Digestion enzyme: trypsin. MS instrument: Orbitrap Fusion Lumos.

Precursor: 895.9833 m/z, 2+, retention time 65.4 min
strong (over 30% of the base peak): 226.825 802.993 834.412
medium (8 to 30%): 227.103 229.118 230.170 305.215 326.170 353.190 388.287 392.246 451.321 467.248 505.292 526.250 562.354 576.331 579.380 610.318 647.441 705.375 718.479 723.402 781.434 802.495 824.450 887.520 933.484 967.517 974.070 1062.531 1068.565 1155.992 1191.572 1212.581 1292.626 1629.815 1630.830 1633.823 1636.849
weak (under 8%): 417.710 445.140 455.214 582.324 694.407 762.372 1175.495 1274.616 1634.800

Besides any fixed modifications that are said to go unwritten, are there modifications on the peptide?
Yes, it has a TMTpro tag on the N-terminus and a TMTpro tag on K10.

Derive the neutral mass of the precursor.
1789.952 Da, obtained as 2 × (m/z − 1.00728).

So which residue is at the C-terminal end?
K (lysine).

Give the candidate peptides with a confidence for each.
[TMTpro]-SSMITWSDQK[TMTpro]
How sure: confident, 99%

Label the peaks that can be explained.
451.32 y1 | 305.22 tag ion | 723.40 b4 | 579.38 y2 | 610.32 b3 | 1068.57 y6 | 1212.58 b8 | 781.43 y4 | 562.35 y2-NH3 | 967.52 y5 | 392.25 b1 | 824.45 b5 | 694.41 y3 | 582.32 a3

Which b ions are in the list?
b1, b3, b4, b5 and b8.

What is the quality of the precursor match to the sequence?
That is an error of -0.5 ppm, since the calculated m/z is 895.9838.

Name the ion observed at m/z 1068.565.
The ion y6 accounts for m/z 1068.565: the last 6 residues (TWSDQK), charge 1+.